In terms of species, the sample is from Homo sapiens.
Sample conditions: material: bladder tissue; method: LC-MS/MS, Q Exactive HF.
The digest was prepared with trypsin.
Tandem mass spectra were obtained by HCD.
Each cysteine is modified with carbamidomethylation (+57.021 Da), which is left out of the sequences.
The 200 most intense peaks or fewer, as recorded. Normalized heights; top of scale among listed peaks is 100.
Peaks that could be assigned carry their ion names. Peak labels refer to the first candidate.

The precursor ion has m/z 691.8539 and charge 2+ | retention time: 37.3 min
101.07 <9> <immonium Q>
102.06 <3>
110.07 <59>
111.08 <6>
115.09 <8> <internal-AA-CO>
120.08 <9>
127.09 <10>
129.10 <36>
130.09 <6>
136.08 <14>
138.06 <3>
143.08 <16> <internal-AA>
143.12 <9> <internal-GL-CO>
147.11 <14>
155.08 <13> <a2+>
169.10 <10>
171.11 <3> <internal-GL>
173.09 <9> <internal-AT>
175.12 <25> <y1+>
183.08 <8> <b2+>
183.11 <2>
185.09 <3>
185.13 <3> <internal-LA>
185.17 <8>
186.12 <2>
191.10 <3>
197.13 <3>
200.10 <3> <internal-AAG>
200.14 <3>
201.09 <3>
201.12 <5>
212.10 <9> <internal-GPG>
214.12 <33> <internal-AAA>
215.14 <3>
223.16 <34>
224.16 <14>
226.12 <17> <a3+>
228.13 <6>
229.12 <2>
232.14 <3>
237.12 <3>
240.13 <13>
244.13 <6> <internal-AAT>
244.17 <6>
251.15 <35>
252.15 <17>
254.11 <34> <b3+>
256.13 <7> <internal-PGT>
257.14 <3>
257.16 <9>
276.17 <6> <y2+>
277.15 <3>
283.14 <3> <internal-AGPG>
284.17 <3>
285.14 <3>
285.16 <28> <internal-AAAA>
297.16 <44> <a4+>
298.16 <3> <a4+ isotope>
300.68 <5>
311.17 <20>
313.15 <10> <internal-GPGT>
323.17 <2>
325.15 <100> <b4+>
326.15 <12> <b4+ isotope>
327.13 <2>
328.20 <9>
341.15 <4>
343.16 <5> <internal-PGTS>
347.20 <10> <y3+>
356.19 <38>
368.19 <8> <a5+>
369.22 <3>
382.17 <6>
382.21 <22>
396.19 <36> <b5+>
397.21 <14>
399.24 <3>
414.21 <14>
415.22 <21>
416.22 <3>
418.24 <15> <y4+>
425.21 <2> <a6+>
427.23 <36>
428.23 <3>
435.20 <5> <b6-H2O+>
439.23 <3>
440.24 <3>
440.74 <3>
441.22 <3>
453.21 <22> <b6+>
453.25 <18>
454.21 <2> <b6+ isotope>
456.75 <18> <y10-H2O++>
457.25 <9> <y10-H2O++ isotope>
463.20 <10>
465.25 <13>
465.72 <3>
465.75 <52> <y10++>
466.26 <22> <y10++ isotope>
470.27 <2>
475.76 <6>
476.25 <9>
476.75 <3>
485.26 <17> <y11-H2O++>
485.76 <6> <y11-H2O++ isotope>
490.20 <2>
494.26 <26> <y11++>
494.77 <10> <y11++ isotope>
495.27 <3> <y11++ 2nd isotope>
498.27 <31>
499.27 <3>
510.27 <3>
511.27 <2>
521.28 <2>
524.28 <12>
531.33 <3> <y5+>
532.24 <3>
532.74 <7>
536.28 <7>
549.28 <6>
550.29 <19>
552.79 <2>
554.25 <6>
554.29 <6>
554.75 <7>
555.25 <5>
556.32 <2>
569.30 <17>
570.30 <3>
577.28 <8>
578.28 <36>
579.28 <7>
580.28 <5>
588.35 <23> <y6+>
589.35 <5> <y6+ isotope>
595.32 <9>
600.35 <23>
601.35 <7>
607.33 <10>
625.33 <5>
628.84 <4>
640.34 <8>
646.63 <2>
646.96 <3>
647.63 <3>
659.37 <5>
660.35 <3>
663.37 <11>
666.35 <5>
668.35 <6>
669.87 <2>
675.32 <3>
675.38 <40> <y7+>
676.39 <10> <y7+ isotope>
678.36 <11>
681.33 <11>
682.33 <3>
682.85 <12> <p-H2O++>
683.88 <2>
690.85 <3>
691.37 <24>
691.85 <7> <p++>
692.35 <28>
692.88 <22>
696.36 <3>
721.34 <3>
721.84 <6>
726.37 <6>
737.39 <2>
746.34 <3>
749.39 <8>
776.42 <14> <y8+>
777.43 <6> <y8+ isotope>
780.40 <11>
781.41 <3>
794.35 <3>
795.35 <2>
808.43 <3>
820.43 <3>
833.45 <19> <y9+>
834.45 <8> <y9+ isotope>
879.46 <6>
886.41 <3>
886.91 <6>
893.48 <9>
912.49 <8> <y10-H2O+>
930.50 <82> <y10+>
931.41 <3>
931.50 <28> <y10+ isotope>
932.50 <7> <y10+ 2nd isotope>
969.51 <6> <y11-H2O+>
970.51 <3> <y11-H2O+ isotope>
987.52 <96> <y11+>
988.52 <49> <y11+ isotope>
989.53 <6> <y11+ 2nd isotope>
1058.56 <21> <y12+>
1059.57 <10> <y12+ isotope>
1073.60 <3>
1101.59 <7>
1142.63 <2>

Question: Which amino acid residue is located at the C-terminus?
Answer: Arginine [R].

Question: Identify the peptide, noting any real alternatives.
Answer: [Gln->pyro-Glu]-QAAAAGPGTSGLAATR [99%]

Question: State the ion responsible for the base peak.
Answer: You are looking at b4+ at m/z 325.15, which corresponds to the first 4 residues (QAAA), charge 1+.

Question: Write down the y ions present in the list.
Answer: y1, y2, y3, y4, y5, y6, y7, y8, y9, y10, y11 and y12.

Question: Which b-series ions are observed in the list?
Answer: b2, b3, b4, b5 and b6.

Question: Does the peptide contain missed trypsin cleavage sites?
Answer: No.